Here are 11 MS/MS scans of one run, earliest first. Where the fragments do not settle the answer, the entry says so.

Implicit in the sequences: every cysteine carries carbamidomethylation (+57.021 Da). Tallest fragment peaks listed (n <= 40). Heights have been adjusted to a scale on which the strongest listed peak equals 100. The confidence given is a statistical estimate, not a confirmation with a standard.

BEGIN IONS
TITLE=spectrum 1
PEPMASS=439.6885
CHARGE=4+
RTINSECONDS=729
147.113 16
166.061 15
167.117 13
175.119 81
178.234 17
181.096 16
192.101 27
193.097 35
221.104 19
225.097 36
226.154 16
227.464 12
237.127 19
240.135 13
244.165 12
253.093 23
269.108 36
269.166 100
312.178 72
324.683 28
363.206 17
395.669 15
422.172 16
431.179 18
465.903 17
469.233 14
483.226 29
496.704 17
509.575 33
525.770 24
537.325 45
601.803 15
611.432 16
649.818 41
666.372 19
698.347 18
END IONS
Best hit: MHDSHLS(ph)SDEPKHR [moderate, 70%]; else MHDSHLSS(ph)DEPKHR [very low, 30%]
Too few site-determining ions to place the modification firmly.
Taxon: Mus musculus
Ion assignments (first sequence):
175.12 y(1)
225.10 int(SH)
226.15 int(PK)
253.09 int(HD)
269.11 b(2)
269.17 y(4)²⁺
312.18 y(2)
324.68 y(5)-H2O²⁺
395.67 b(7)-H3PO4²⁺
469.23 y(8)-H3PO4²⁺
496.70 b(9)-H3PO4²⁺
525.77 y(9)-H3PO4²⁺
537.33 y(4)
666.37 y(5)

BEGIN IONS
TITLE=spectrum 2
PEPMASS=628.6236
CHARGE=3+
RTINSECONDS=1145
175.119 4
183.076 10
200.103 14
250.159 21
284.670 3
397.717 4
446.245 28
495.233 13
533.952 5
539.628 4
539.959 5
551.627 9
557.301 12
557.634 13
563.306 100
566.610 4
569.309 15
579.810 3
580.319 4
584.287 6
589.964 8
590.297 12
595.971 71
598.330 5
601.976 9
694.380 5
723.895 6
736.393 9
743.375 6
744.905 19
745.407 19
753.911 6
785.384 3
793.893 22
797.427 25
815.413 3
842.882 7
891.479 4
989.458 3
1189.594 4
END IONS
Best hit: AQTTARVS(ph)PPES(ph)PRAR [high, 85%]
Monoisotopic mass: 1882.8452 Da
Mass error: +2.0 ppm
Intensity explained: 31%
Residues whose order the peaks leave open: A1-Q2, T3-S8, P9-S12, P13-A15
Ion assignments:
175.12 y(1)
183.08 b(2)-NH3
200.10 b(2)
250.16 y(4)²⁺
284.67 y(5)-H3PO4²⁺
397.72 y(7)-H3PO4²⁺
446.25 y(8)-H3PO4²⁺
495.23 y(8)²⁺
743.38 y(13)-H3PO4²⁺
793.89 y(14)-H3PO4²⁺
797.43 b(8)-H3PO4
842.88 y(14)²⁺
891.48 y(8)-H3PO4
989.46 y(8)

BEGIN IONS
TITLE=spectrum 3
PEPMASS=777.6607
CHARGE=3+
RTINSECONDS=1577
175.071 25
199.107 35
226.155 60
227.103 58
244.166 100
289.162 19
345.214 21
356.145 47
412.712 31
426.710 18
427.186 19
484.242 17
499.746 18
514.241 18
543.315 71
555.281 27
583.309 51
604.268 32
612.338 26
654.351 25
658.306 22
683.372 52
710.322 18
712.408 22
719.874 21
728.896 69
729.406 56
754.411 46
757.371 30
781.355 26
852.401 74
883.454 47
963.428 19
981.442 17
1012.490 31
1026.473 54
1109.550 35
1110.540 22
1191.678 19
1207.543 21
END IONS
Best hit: SSPKEEVAS(ph)EPEEAAS(ph)PTTPK [very high, 98%]
Monoisotopic mass: 2329.9604 Da
Mass error: -0.1 ppm
Intensity explained: 78%
Taxon: Mus musculus
Residues whose order the peaks leave open: P3-E6, A8-E10, P11-E12, P17-T18, P20-K21
Ion assignments:
175.07 b(2)
199.11 int(PT)
226.16 y(2)-H2O
227.10 int(EP)
244.17 y(2)
345.21 y(3)
356.15 int(EPE)
427.19 int(PEEA)
484.24 int(PKEE)
543.32 y(5)
555.28 y(11)-H3PO4²⁺
583.31 int(PKEEV)
604.27 y(11)²⁺
612.34 y(6)-H3PO4
654.35 int(PKEEVA)
658.31 b(6)
683.37 y(7)-H3PO4
710.32 y(6)
754.41 y(8)-H3PO4
757.37 b(7)
781.36 y(7)
852.40 y(8)
883.45 y(9)-H3PO4
963.43 y(9)-H2O
981.44 y(9)
1012.49 y(10)-H3PO4
1026.47 b(10)-H3PO4
1109.55 y(11)-H3PO4
1207.54 y(11)

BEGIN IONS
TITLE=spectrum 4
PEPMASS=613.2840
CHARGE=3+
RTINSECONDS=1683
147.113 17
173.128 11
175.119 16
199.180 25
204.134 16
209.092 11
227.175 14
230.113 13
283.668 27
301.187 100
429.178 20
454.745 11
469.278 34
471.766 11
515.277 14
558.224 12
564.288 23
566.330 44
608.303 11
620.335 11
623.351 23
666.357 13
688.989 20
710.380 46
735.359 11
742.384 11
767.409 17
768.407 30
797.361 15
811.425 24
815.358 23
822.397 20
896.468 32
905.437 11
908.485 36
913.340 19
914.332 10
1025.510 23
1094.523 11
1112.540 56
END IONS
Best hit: QES(ph)FTKEPTSGPPAPGK [low, 60%]; else QESFT(ph)KEPTSGPPAPGK [very low, 35%]
Too few site-determining ions to place the modification firmly.
Taxon: Mus musculus
Ion assignments (first sequence):
147.11 y(1)
204.13 y(2)
230.11 a(2)
283.67 y(6)²⁺
301.19 y(3)
454.75 y(10)²⁺
469.28 y(5)
566.33 y(6)
623.35 y(7)
710.38 y(8)
811.43 y(9)
908.49 y(10)
913.34 b(7)-NH3

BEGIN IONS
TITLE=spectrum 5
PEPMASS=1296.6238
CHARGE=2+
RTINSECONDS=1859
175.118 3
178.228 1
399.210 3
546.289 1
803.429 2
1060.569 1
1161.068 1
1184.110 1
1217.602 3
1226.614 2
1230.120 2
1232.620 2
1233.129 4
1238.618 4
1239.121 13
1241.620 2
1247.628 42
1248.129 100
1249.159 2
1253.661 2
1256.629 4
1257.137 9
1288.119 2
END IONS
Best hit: AGGGRPSSPS(ph)PSVVSEKEKEELER [very low, 20%]; else AGGGRPSS(ph)PSPSVVSEKEKEELER [very low, 20%]; else AGGGRPS(ph)SPSPSVVSEKEKEELER [very low, 5%]; else AGGGRPSSPSPS(ph)VVSEKEKEELER [very low, 5%]
Too few site-determining ions to place the modification firmly.
Ion assignments (first sequence):
175.12 y(1)
399.21 b(5)
546.29 y(4)
803.43 y(6)
1060.57 y(8)
1247.63 precursor-H3PO4²⁺
1248.13 precursor-H3PO4²⁺ iso1
1288.12 precursor-NH3²⁺

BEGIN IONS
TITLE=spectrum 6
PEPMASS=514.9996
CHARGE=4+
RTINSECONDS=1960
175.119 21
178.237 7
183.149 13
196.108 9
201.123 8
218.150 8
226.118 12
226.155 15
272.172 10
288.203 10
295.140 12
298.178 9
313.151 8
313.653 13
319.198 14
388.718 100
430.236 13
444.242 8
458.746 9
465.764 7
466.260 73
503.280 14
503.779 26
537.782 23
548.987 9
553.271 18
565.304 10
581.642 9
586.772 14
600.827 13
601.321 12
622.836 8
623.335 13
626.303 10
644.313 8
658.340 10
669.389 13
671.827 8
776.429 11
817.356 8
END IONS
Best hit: LSMPQSAAVNTT(ph)PPHNRR [high, 85%]
Monoisotopic mass: 2055.9674 Da
Mass error: +0.9 ppm
Intensity explained: 43%
Taxon: Mus musculus
Residues whose order the peaks leave open: L1-S2, M3-S6, A8-V9, N10-T12, P13-R17
Ion assignments:
175.12 y(1)
201.12 b(2)
295.14 int(PQS-H2O)
313.15 int(PQS)
388.72 y(6)²⁺
430.24 y(7)-H3PO4²⁺
537.78 y(9)-H3PO4²⁺
565.30 y(4)-NH3
586.77 y(9)²⁺
622.84 y(11)-H3PO4²⁺
623.34 y(11)-H3PO4²⁺ iso1
626.30 b(6)-H2O
644.31 b(6)
671.83 y(11)²⁺
776.43 y(6)

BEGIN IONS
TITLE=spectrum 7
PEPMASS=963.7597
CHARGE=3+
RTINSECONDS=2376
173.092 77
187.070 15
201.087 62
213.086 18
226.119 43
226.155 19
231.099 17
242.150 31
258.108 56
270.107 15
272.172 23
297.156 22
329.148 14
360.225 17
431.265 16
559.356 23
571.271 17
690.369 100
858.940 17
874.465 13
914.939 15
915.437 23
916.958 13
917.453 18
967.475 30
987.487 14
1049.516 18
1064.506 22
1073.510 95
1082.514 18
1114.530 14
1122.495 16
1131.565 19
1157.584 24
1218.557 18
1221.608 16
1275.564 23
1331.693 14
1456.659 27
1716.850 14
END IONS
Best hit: LQDSSDPDTGSEEEVSSRLS(ph)PPHSPR [low, 60%]; else LQDSSDPDTGS(ph)EEEVSSRLSPPHSPR [very low, 10%]; else LQDSSDPDTGSEEEVSS(ph)RLSPPHSPR [very low, 10%]; else LQDSSDPDTGSEEEVS(ph)SRLSPPHSPR [very low, 10%]
Too few site-determining ions to place the modification firmly.
Taxon: Mus musculus
Ion assignments (first sequence):
242.15 b(2)
272.17 y(2)
690.37 y(6)
967.48 y(18)-H3PO4²⁺
1073.51 y(20)-H3PO4²⁺
1122.50 y(20)²⁺
1275.56 y(24)-H3PO4²⁺

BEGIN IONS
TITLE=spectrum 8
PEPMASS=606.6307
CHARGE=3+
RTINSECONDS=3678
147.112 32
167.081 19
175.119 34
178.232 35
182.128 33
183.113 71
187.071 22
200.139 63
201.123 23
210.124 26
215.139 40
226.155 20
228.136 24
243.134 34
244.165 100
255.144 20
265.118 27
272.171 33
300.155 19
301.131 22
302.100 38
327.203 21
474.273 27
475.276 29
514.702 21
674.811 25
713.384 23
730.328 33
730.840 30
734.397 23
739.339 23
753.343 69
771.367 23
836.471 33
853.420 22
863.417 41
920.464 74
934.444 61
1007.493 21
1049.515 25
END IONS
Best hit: QVLEGEDIAYKFT(ph)PK [very high, 98%]
Monoisotopic mass: 1816.8648 Da
Mass error: +3.0 ppm
Intensity explained: 59%
Taxon: Mus musculus
Residues whose order the peaks leave open: Q1-V2, G5-D7, Y10-T13
Ion assignments:
147.11 y(1)
187.07 int(EG)
200.14 a(2)
210.12 b(2)-H2O
215.14 int(LE-CO)
226.16 y(2)-H2O
228.14 b(2)
243.13 int(LE)
244.17 y(2)
300.16 int(LEG)
302.10 int(GED)
327.20 y(3)-H3PO4
474.27 y(4)-H3PO4
475.28 y(8)-H3PO4²⁺
674.81 y(11)²⁺
730.33 y(12)-H2O²⁺
739.34 y(12)²⁺
753.34 b(7)-H2O
771.37 b(7)
836.47 y(7)-H3PO4
863.42 y(6)
934.44 y(7)

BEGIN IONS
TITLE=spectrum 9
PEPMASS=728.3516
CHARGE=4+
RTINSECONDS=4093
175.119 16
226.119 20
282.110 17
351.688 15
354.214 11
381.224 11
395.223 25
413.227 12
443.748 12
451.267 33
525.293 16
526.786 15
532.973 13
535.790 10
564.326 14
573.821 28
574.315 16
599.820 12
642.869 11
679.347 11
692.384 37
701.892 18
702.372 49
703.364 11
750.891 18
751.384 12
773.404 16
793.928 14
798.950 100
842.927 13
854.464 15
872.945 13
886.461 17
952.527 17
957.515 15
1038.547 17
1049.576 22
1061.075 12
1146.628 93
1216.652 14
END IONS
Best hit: S(ph)EEETSPLVTHQNPAGPVAIAPELESK [very low, 25%]; else SEEETS(ph)PLVTHQNPAGPVAIAPELESK [very low, 25%]
Too few site-determining ions to place the modification firmly.
Ion assignments (first sequence):
351.69 y(6)²⁺
443.75 y(8)²⁺
702.37 y(6)
773.40 y(7)

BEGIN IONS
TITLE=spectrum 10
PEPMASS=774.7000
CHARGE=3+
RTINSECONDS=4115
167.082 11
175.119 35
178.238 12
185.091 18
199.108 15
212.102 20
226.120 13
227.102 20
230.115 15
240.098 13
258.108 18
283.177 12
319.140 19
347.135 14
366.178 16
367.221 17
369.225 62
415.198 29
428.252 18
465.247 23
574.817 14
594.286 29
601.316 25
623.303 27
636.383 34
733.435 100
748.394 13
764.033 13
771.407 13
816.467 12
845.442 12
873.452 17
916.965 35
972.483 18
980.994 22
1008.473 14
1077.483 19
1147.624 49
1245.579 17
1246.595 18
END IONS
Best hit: QEPEPGPNVEPSFT(ph)PPAVPPR [moderate, 80%]; else QEPEPGPNVEPS(ph)FTPPAVPPR [very low, 10%]
Too few site-determining ions to place the modification firmly.
Taxon: Mus musculus
Ion assignments (first sequence):
167.08 int(PS-H2O)
175.12 y(1)
185.09 int(PS)
199.11 int(EP-CO)
212.10 int(PN)
227.10 int(EP)
230.12 a(2)
240.10 b(2)-H2O
258.11 b(2)
366.18 int(PGPN)
367.22 y(7)²⁺
369.23 y(3)
465.25 int(PGPNV)
594.29 int(PGPNVE)
623.30 y(11)²⁺
636.38 y(6)
733.44 y(7)
816.47 y(8)-H3PO4
1077.48 b(10)
1147.62 y(11)-H3PO4

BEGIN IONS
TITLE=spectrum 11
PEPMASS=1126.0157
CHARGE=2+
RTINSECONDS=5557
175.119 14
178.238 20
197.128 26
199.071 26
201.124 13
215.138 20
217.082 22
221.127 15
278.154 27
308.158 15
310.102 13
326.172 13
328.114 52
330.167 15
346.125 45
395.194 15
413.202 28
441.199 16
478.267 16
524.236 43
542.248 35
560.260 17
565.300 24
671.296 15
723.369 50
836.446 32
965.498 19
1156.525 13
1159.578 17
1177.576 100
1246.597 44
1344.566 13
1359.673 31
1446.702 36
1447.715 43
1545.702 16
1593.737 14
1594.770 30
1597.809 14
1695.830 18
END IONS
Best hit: ESELTFSLS(ph)PDELGTSSIMK [very high, 99%]
Monoisotopic mass: 2250.0015 Da
Mass error: +6.8 ppm
Intensity explained: 71%
Taxon: Mus musculus
Residues whose order the peaks leave open: E1-S2, L4-T5, F6-L8, P10-D11, G14-T15, S17-I18, M19-K20
Ion assignments:
197.13 int(LT-H2O)
199.07 b(2)-H2O
201.12 int(SL)
215.14 int(LT)
217.08 b(2)
278.15 y(2)
328.11 b(3)-H2O
330.17 int(SEL)
346.13 b(3)
441.20 b(4)-H2O
478.27 y(4)
542.25 b(5)-H2O
560.26 b(5)
565.30 y(5)
723.37 y(7)
836.45 y(8)
965.50 y(9)
1159.58 y(11)-H2O
1177.58 y(11)
1246.60 y(12)-H3PO4
1344.57 y(12)
1359.67 y(13)-H3PO4
1446.70 y(14)-H3PO4
1447.72 y(14)-H3PO4 iso1

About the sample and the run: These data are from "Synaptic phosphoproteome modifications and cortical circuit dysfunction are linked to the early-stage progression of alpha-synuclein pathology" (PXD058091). Sample: Mus musculus. Recorded for this sample: strain: C57; material: sensorimotor cortex homogenate; treatment: alpha-synuclein preformed fibrils; time: 3 months post-injection; extract: phosphopeptide enrichment (PolyMAC). Peptides were produced with trypsin as the protease. Data were collected with HCD fragmentation on Orbitrap Fusion Lumos.